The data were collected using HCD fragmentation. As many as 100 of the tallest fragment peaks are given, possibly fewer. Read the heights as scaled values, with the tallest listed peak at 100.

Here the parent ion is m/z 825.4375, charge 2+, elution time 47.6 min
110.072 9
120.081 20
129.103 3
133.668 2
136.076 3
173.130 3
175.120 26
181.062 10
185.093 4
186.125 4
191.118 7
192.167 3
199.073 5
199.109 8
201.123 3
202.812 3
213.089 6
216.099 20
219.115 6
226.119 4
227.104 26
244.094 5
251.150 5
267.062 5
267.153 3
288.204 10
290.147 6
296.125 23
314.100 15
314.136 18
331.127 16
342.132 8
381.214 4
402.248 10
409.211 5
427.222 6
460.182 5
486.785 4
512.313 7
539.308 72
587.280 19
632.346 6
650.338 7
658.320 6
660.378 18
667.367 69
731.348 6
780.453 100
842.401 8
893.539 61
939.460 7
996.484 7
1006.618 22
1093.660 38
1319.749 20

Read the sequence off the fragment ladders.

Precursor neutral mass is 1648.860 Da (m/z 825.4375, charge state 2+).

The y ions, taken from the C-terminus, build up from water plus a proton (19.018):
y1 175.120: +156.102 = R
y2 288.204: +113.084 = L/I
y3 402.248: +114.044 = N
y4 539.308: +137.060 = H
y5 667.367: +128.059 = Q
y6 780.453: +113.086 = L/I
y7 893.539: +113.086 = L/I
y8 1006.618: +113.079 = L/I
y9 1093.660: +87.042 = S
y11 1319.749: +226.089 = perhaps E + P (order unknown)
MH+ exceeds the last y ion by 330.12, corresponding to a gap (residues unknown)

Stepping through the b ions from the N-terminus, beginning from a proton (1.007):
b2 216.099: +215.092 = perhaps N + T, or Q + S (order unknown)
b3 331.127: +115.028 = D

Sequence with mass gaps: [215.092 Da]D[226.089 Da]SLLLQHNLR. Each L may be isoleucine.

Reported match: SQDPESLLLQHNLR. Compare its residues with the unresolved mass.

215.092 Da is SQ, whose residues add up to 215.091.
226.089 Da is PE, whose residues add up to 226.095.
Peptide mass: 1648.853 Da (calculated).

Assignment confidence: 99%
Fragment matches: 780.45 y6 | 539.31 y4 | 667.37 y5 | 893.54 y7 | 1093.66 y9 | 227.10 internal-PE | 175.12 y1 | 296.13 internal-PES-H2O | 1006.62 y8 | 216.10 b2 | 1319.75 y11 | 660.38 y11^2+ | 314.14 internal-PES | 331.13 b3 | 314.10 b3-NH3 | 288.20 y2 | 402.25 y3 | 110.07 immonium H | 342.13 internal-DPE | 199.11 internal-PE-CO | 650.34 y5-NH3 | 427.22 internal-PESL | 213.09 internal-DP | 244.09 internal-QD | 199.07 b2-NH3 | 185.09 internal-DP-CO | 201.12 internal-SL | 173.13 internal-SL-CO